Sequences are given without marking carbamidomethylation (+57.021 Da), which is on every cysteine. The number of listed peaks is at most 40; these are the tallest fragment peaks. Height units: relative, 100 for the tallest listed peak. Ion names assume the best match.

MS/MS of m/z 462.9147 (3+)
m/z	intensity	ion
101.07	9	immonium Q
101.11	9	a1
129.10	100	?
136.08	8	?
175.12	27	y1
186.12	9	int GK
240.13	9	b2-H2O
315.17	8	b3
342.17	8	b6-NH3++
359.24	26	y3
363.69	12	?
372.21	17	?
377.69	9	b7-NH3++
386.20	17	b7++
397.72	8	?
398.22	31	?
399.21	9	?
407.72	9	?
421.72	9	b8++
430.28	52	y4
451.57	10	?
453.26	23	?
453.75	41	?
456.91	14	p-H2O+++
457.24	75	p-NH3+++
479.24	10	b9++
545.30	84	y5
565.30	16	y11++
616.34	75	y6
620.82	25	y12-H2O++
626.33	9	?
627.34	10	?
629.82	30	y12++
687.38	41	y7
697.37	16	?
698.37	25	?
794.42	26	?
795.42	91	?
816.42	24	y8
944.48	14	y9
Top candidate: KQ[Deamidated]GKQEAADAALR
Estimated confidence: almost certain, 98%
Monoisotopic mass: 1385.7263 Da; Error: -2.9 ppm; Intensity explained: 57%; Bonds covered: 11 of 12; Source protein: Double-stranded RNA-specific adenosine deaminase (ADAR, P55265); Position in protein: 778-790

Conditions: Taxon: Homo sapiens. Sample details: strain: HEK-293T; material: cells. The proteins were cleaved with trypsin. For these measurements the instrument was Q Exactive and fragmentation was done by HCD.